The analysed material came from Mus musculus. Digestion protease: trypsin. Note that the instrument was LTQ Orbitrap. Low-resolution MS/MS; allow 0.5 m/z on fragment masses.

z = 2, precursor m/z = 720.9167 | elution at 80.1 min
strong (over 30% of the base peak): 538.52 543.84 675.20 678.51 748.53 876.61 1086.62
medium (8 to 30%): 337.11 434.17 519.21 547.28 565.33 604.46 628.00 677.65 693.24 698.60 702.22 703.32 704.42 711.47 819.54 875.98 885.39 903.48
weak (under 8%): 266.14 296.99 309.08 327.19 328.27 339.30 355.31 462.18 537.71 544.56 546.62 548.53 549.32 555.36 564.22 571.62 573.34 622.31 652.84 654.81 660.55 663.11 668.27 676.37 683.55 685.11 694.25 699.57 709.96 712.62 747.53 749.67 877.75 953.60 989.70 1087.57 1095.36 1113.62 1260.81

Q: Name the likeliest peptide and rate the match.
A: EGPAPLGAPLPIFR[Label:13C(6)]
Posterior probability: 0.99

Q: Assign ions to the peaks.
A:
mz,ion
266.14,b3-H2O
327.19,a4
328.27,y2
337.11,b4-H2O
355.31,b4
434.17,b5-H2O
538.52,y4
543.84,y10++
547.28,b6-H2O
565.33,b6
604.46,b7-H2O
622.31,b7
628.00,y12++
693.24,b8
694.25,b8 isotope
748.53,y6
749.67,y6 isotope
819.54,y7
876.61,y8
877.75,y8 isotope
885.39,b10-H2O
903.48,b10
989.70,y9
1086.62,y10
1087.57,y10 isotope
1113.62,b12
1260.81,b13